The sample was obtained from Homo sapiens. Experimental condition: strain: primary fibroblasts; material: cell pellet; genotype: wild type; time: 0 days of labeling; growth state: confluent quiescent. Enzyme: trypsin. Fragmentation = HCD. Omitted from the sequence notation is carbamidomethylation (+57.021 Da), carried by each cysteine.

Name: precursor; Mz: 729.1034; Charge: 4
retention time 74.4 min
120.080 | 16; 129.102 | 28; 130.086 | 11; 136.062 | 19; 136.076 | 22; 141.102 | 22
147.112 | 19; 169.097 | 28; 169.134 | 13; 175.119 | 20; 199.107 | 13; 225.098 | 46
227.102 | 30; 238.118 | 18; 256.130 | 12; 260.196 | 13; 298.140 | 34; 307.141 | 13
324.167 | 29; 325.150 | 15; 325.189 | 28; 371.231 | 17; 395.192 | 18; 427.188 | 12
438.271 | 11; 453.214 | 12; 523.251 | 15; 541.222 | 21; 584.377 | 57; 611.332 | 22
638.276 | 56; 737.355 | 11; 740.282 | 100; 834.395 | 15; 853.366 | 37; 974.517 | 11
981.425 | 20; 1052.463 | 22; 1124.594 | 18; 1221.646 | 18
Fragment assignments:
147.11,y1+ +K
260.20,y2+ +L
584.38,y5+ +PVQ
1124.59,y10+
1221.65,y11+ +P
611.33,y11++
225.10,b2+ +SH
324.17,b3+ +V
453.21,b4+ +E
740.28,b7+ +DGD
853.37,b8+ +I
427.19,b8++
981.43,b10+ +AG
1052.46,b11+ +A
129.10,y1-H2O+
130.09,y1-NH3+
371.23,y3-NH3+
141.10,AP-CO internal
169.10,AP internal
199.11,PE-CO internal
227.10,PE internal
238.12,PAS-H2O internal
256.13,PAS internal
298.14,PEA internal
325.19,PVQ internal
395.19,PEAP internal
438.27,PVQL internal
523.25,PPAEQ internal
541.22,PAEQD internal
638.28,PPAEQD internal
ID: SHVEDGDIAGAPASSPEAPPAEQDPVQLK picked at isotope +1
Confidence: 0.90
Next best: none close
Modified residues: none
Elemental formula: C124H194N34O47
Calculated monoisotopic mass: 2911.3836 Da
Bonds covered: 12 of 28
From protein: Ribosome-binding protein 1 (RRBP1, Q9P2E9)
Residues: 1263-1291
Measured neutral mass: 2912.384 Da (M+1 peak)